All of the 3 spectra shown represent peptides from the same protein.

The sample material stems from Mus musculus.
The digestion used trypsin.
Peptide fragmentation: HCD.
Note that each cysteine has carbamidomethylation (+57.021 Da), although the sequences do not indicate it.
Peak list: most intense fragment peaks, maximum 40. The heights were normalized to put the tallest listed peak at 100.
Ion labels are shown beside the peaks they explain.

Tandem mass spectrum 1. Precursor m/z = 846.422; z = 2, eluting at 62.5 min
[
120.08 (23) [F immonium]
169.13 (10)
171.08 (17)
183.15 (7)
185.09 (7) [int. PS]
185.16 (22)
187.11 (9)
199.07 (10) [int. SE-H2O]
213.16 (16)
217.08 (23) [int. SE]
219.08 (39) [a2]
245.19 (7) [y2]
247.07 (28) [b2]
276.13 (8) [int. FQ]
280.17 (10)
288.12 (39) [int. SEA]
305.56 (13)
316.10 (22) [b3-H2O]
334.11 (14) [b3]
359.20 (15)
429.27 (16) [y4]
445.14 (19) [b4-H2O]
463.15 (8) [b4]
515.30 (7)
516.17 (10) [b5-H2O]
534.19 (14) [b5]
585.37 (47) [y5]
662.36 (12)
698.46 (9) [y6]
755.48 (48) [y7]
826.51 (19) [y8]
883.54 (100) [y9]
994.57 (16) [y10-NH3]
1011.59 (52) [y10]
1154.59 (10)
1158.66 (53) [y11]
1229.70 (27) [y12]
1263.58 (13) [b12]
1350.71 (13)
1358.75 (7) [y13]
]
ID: DMSEAFQGAGIRPSLL, probability 99%

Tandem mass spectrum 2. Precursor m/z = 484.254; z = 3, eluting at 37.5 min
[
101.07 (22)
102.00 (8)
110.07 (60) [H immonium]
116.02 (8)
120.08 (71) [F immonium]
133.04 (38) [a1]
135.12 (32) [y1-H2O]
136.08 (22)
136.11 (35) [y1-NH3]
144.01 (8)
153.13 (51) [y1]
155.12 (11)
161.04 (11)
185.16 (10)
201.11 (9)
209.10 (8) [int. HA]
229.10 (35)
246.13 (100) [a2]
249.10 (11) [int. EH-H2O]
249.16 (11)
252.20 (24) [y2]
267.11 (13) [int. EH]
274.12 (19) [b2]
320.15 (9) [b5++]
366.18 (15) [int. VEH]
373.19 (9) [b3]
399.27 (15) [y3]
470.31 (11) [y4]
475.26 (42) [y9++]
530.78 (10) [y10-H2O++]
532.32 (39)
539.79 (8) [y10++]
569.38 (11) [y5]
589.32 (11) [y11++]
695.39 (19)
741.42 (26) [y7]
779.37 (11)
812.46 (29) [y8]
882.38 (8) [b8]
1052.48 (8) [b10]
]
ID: CLVEHAGDVAFVK(+6), probability 99%

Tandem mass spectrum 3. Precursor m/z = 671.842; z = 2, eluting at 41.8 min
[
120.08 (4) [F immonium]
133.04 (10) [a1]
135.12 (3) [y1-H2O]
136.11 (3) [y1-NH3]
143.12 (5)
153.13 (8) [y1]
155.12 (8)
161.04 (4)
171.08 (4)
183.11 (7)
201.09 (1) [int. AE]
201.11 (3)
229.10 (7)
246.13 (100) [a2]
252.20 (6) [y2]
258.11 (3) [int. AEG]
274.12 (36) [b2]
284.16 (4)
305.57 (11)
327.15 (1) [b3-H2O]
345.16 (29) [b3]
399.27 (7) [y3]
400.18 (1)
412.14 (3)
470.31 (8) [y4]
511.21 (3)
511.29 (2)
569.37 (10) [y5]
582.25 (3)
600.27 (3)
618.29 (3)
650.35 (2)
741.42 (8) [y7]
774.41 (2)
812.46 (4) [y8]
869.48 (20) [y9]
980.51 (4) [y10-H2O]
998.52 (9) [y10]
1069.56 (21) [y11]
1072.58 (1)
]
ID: CLAEGAGDVAFVK(+6), probability 99%

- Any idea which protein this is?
  Melanotransferrin (Meltf, Q9R0R1).

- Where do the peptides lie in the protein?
  DMSEAFQGAGIRPSLL (38-53), CLAEGAGDVAFVK (216-228), CLVEHAGDVAFVK (562-574).

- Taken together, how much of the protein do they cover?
  The peptides include 42 of the 738 residues of the protein (6%).